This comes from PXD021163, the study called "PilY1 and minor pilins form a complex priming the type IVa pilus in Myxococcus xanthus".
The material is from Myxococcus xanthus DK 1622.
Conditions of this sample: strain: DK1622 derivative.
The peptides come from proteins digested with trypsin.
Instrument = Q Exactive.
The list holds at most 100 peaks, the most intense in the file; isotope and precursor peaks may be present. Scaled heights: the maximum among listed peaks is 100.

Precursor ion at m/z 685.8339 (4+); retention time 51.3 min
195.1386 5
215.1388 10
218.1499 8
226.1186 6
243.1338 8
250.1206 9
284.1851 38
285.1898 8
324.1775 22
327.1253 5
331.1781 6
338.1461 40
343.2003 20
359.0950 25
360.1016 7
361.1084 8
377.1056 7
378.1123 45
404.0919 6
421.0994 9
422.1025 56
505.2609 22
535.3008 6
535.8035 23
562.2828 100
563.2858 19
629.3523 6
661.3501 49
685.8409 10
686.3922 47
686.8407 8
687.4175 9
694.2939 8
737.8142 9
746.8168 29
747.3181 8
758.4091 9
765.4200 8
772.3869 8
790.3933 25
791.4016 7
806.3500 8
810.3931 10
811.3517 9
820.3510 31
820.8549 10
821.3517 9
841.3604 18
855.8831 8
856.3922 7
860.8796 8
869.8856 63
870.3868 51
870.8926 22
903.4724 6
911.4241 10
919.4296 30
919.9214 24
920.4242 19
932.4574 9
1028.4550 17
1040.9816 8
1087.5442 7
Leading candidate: EAHPGMAFVDGDAHGFVVLEVGGTEAK - probable
Mods: none
Theoretical neutral mass: 2739.2963 Da
Precursor mass error: +3.7 ppm
Matched intensity: 51%
Protein match: Alkaline phosphatase (MXAN_1389, Q1DCH7)
Protein's organism: Myxococcus xanthus
Neutral mass: 2739.306 Da
Order taken from the database: E1-H3, P4-A7, V9-G15, G23-E25, A26-K27
Identified fragments:
* 218.1499 = y2
* 505.2609 = y5
* 562.2828 = y6
* 661.3501 = y7
* 331.1781 = y7²⁺
* 790.3933 = y8
* 903.4724 = y9
* 338.1461 = b3
* 694.2939 = b7
* 841.3604 = b8
* 746.8168 = b15²⁺
* 820.3510 = b16²⁺
* 869.8856 = b17²⁺
* 772.3869 = y8-H2O
* 737.8142 = b15-H2O²⁺
* 811.3517 = b16-H2O²⁺
* 860.8796 = b17-H2O²⁺
* 215.1388 = internal LE-CO
* 243.1338 = internal LE
* 563.2858 = y6 iso1
* 747.3181 = b15²⁺ iso1
* 791.4016 = y8 iso1
* 820.8549 = b16²⁺ iso1
* 821.3517 = b16²⁺ iso2
* 870.3868 = b17²⁺ iso1
* 870.8926 = b17²⁺ iso2